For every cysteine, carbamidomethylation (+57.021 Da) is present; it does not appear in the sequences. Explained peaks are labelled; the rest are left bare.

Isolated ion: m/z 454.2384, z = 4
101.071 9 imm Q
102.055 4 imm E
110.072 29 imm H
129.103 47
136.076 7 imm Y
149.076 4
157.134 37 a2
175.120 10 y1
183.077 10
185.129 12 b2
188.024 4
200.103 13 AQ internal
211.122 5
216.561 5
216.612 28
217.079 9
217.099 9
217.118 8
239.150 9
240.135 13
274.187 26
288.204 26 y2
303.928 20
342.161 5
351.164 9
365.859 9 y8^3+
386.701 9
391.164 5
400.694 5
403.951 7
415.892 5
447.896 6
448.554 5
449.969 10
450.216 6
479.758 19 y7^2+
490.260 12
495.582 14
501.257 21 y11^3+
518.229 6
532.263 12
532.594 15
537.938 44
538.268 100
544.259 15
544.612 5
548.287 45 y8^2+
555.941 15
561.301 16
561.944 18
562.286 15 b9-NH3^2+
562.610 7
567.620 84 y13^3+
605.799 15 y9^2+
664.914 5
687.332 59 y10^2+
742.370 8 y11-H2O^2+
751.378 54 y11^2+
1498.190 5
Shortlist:
1) LAQKYDHQREQELR (0.99)
PTMs: none
Elemental formula: C77H124N26O25
Theoretical neutral mass: 1812.9231 Da
Explained intensity: 46%
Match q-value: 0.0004
From protein: Calponin-1 (Cnn1, Q08091)
Residues: 22-35
Protein's organism: Mus musculus
Stretches of unproven order: Q8-E12

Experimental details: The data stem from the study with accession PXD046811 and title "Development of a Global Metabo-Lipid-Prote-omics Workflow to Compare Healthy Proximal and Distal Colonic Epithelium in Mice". Derived from Mus musculus. Sample conditions: genotype: wild type; health: healthy. Digestion of the proteins employed trypsin. Spectra were recorded on Q Exactive HF-X using HCD fragmentation.